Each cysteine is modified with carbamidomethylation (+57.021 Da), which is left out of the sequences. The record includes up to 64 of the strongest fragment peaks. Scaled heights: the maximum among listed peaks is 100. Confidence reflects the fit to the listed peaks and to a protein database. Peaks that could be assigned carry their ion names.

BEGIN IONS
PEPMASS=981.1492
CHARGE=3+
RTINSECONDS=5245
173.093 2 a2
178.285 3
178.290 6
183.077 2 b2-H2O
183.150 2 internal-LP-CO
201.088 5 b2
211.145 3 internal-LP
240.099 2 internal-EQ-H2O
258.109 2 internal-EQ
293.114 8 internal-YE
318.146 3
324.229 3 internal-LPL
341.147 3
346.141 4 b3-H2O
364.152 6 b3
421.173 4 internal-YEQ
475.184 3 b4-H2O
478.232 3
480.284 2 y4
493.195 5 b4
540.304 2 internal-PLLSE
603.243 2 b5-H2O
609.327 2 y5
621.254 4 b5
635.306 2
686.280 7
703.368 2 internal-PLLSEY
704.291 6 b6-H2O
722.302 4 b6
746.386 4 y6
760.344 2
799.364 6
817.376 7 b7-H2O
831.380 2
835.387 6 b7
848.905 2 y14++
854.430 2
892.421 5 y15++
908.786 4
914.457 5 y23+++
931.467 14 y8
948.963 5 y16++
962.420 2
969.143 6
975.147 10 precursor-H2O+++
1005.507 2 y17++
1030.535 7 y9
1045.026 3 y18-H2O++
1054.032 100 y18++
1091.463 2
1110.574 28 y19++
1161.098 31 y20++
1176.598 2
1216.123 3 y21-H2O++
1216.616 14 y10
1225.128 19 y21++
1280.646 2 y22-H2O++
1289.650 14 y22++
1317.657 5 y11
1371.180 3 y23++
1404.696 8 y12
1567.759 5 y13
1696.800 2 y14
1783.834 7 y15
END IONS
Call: EAYEQTLPLLSEYSTWVGQHEGLYK
Probability: 99%
Mods: none | Mass error: +2.6 ppm | Explained intensity: 88% | Bonds covered: 19 of 24 | Protein: Oligopeptidase A (prlC, P27298) | Order not fixed by the main ion series: E1-A2, G18-Q19, G22-K25

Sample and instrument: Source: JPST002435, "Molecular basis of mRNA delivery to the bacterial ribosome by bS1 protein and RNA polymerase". The sample material stems from Escherichia coli. Sample conditions: fraction: peptide SEC fraction 8. Digestion of the proteins employed trypsin. Fragmentation by HCD; spectra measured on Orbitrap Fusion Lumos.